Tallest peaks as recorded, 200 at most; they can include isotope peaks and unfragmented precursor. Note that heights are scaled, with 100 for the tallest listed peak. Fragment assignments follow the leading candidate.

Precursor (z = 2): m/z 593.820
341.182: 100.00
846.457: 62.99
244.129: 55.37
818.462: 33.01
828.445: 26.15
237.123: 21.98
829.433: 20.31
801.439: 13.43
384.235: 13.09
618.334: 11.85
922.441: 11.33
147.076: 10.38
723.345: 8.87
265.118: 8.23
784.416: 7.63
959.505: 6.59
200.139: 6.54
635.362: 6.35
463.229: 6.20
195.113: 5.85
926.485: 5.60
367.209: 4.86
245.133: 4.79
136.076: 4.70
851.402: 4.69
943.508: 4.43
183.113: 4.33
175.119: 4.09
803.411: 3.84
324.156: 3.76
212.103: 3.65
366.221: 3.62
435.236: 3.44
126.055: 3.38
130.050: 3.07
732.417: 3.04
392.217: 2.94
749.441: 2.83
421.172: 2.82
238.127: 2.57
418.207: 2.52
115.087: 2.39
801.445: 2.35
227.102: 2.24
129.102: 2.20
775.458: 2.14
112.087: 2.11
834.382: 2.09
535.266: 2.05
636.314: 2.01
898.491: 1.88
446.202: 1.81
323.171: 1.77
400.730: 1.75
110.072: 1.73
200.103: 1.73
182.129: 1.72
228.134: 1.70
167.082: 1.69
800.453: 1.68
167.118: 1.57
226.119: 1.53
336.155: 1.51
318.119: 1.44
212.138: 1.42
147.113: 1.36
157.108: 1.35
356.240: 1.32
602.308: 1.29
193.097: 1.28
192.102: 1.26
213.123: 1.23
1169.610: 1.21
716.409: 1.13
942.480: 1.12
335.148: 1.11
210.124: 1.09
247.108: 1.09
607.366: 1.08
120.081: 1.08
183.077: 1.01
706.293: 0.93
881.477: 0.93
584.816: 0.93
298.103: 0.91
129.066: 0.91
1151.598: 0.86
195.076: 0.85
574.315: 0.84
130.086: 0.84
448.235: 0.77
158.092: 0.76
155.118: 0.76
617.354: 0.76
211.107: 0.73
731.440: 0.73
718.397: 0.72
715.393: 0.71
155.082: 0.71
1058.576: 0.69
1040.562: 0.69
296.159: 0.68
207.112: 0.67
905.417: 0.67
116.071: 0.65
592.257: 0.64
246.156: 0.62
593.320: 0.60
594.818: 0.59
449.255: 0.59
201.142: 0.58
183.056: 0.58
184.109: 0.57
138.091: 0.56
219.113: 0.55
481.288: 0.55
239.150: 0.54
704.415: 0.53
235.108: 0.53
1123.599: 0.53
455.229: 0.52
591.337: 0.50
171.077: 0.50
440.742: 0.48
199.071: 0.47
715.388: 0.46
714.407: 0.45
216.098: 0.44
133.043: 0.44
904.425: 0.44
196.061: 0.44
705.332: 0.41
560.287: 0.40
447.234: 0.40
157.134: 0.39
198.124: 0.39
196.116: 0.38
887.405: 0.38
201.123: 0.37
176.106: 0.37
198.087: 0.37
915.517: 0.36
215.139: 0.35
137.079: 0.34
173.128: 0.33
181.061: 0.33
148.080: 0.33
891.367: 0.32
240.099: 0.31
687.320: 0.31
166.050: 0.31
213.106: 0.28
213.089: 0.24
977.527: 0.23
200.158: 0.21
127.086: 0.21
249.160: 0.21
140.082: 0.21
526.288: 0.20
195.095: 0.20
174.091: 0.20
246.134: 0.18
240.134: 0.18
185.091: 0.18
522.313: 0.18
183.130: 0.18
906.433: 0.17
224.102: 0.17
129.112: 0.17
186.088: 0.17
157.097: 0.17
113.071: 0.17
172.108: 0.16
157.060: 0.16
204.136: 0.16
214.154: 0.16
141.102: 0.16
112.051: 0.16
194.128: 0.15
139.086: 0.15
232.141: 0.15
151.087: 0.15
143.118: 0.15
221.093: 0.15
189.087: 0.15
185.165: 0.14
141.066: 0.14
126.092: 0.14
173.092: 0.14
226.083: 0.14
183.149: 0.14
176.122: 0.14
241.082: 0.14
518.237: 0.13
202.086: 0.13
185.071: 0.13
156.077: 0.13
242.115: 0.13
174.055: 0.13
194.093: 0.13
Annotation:
mz,ion
147.076,y1
244.129,y2
341.182,y3
455.229,y4
803.411,y8
959.505,y9
1058.576,y10
228.134,b2
384.235,b3
481.288,b4
635.362,b6
732.417,b7
846.457,b8
943.508,b9
1040.562,b10
129.066,y1-H2O
130.050,y1-NH3
226.119,y2-H2O
227.102,y2-NH3
323.171,y3-H2O
324.156,y3-NH3
942.480,y9-NH3
210.124,b2-H2O
211.107,b2-NH3
366.221,b3-H2O
367.209,b3-NH3
617.354,b6-H2O
618.334,b6-NH3
714.407,b7-H2O
715.388,b7-NH3
828.445,b8-H2O
829.433,b8-NH3
926.485,b9-NH3
200.139,a2
356.240,a3
607.366,a6
704.415,a7
818.462,a8
915.517,a9
584.816,prec-H2O++
127.086,int(PG-CO)
155.082,int(PG)
167.118,int(PP-CO)
184.109,int(PN-CO)
195.113,int(PP)
212.103,int(PN)
463.229,int(PPGPN)
112.087,imm. R-NH3
129.112,imm. R
148.080,y1 isotope
196.116,int(PP) isotope
201.142,a2 isotope
213.106,int(PN) isotope
245.133,y2 isotope
246.134,y2 2nd isotope
Possible sequences:
#1 QVRPPGPNPPQ (near certain, 99%)
Modified residues: none
Share of listed intensity explained: 69%
Backbone bonds with an ion: 9 of 10

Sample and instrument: Species listed for the study: Spodoptera frugiperda and Trichoplusia ni. Experimental condition: strain: Sf21; material: cells; extract: tryptic peptides, high pH reversed-phase prefractionated; method: MaxQuant Andromeda peak list, HCD FTMS. Digestion of the proteins employed trypsin. Note that fragments of known charge are reported as if singly charged.